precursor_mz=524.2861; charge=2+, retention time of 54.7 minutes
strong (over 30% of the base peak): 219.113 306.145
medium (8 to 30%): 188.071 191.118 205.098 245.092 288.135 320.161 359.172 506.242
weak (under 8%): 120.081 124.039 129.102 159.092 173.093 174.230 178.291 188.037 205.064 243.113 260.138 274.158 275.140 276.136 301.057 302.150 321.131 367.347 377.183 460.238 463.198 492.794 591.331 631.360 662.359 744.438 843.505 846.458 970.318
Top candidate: GM[+15.9949]VILQWGK
Confidence: probable, 90%
Modifications: oxidation on M2
Chemical formula: C48H78N12O12S
Calculated monoisotopic mass: 1046.5583 Da
Explained intensity: 7%
Source protein: F-box only protein 30 (FBXO30, Q8TB52)
Residues: 655-663
Protein's organism: Homo sapiens
Precursor neutral mass: 1046.558 Da
Stretches of unproven order: G1-M2, L5-K9
Peak labels: y5 631.360; y6 744.438; y7 843.505; b2 205.064; y1-H2O 129.102; a3 276.136; imm W 159.092

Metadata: Sample species: Homo sapiens. Recorded for this sample: strain: RPMI8226; material: myeloma cell line immunoprecipitate; genotype: transfected with HA-EZH2 plasmid; treatment: anti-HA immunoprecipitation (bait HA-EZH2); extract: anti-HA immunoprecipitate, SDS-PAGE gel band, trypsin digest. Enzymatic digestion was performed using trypsin. Fragmentation was carried out by HCD, with LTQ Orbitrap as the instrument.